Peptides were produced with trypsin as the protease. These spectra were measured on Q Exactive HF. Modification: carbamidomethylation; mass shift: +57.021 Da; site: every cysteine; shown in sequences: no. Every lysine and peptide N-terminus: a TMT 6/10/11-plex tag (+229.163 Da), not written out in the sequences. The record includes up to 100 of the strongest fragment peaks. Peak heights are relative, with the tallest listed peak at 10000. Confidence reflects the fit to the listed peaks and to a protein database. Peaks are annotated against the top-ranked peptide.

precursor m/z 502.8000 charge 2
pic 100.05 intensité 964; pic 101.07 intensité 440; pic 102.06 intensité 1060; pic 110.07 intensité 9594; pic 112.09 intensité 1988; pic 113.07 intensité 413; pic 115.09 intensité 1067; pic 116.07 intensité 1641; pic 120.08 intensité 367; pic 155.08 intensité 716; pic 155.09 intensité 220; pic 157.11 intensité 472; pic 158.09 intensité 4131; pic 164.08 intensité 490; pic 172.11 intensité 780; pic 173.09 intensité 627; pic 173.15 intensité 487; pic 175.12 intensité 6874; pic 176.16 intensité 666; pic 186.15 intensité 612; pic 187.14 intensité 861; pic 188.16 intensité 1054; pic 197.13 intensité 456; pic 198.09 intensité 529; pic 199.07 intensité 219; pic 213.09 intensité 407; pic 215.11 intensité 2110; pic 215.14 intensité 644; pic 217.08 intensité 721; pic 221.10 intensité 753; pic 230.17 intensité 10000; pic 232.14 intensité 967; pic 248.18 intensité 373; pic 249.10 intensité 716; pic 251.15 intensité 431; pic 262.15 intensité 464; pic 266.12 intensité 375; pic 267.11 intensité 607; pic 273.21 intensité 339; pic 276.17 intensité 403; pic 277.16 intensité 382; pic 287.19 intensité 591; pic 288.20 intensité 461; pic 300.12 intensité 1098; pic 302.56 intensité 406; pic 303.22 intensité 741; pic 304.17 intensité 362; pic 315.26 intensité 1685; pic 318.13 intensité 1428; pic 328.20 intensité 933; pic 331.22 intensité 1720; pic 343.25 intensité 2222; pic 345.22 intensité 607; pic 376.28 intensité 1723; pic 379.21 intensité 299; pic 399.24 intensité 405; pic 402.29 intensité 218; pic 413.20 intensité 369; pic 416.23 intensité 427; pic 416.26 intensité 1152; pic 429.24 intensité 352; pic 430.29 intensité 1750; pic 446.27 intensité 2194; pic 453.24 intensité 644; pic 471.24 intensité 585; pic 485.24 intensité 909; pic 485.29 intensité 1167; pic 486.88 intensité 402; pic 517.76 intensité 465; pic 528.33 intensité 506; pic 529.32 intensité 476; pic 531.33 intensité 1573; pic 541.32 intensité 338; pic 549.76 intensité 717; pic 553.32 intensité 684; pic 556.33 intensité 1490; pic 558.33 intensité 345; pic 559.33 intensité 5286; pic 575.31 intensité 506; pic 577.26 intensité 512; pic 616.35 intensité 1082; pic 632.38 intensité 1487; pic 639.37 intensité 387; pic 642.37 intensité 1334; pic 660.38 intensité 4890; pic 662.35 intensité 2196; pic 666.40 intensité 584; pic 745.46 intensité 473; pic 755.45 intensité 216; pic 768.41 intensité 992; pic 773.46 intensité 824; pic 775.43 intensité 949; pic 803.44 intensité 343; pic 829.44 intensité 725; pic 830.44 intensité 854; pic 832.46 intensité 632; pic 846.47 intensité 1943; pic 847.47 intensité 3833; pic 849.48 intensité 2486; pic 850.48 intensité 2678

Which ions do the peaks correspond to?
230.17 [tag ion]; 175.12 [y1]; 559.33 [b3]; 660.38 [b4]; 158.09 [y1-NH3]; 343.25 [b1]; 662.35 [y6]; 446.27 [y4]; 215.11 [y2-NH3]; 112.09 [immonium R-NH3]; 430.29 [b2]; 315.26 [a1]; 531.33 [a3]; 632.38 [a4]; 318.13 [internal SET]; 642.37 [b4-H2O]; 300.12 [internal SET-H2O]; 102.06 [immonium E]; 232.14 [y2]; 328.20 [y3-NH3]; 773.46 [b5]; 345.22 [y3]; 575.31 [y5]; 745.46 [a5]; 157.11 [y1-H2O]; 429.24 [y4-NH3]; 541.32 [b3-H2O]; 402.29 [a2]; 755.45 [b5-H2O]

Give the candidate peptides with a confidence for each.
  LSETLGR 0.99

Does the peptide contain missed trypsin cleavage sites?
No site was missed.

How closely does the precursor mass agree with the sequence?
Against the calculated m/z of 502.8005, the error is -1.0 ppm.

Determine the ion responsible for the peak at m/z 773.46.
m/z 773.46 is due to b5, that is, the first 5 residues (LSETL), charge 1+.

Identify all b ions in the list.
b1, b2, b3, b4 and b5.